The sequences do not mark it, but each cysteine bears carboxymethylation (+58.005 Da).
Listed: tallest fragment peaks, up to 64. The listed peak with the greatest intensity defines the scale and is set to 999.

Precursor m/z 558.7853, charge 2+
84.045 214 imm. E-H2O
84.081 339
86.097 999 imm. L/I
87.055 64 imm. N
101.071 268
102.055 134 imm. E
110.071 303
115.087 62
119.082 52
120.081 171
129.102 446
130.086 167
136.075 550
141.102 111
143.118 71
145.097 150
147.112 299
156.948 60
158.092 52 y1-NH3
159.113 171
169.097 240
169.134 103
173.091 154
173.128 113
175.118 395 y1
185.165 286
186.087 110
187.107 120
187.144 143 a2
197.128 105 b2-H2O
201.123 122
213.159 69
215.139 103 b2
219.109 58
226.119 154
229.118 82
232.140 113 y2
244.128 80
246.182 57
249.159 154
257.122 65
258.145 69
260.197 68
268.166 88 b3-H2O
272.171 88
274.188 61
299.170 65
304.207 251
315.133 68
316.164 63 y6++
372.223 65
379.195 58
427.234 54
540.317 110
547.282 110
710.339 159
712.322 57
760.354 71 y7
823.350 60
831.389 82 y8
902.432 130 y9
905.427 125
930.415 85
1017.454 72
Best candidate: LTAAEDANVGR, probability 99%
PTMs: none | Theoretical neutral mass: 1115.5571 Da | Mass error: -0.9 ppm | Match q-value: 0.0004 | From protein: Zinc finger FYVE-type containing 21 (ZFYVE21, A0A8J8XLS1) | Observed mass: 1115.556 Da
Looks chimeric with: VSGYYSGEVR, charge 2, m/z 558.77; its peaks: b2 187.107, b3 244.128, y2 274.188, y5 547.282, y6 710.339, y9 1017.454

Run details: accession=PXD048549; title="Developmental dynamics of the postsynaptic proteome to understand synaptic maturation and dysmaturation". Species listed for the study: Callithrix jacchus and Mus musculus. Postsynaptic density purified by differential and sucrose gradient centrifugation; reduction, carboxymethylation, desalting, trypsin digestion; nano-LC C18 250 min gradient on Q Exactive HF-X, positive mode, top-10 data-dependent acquisition, label-free quantification. Recorded for this sample: health: normal; time: adult; extract: postsynaptic density fraction. Proteins were subjected to digestion with trypsin. Data were collected with HCD fragmentation on Q Exactive HF-X.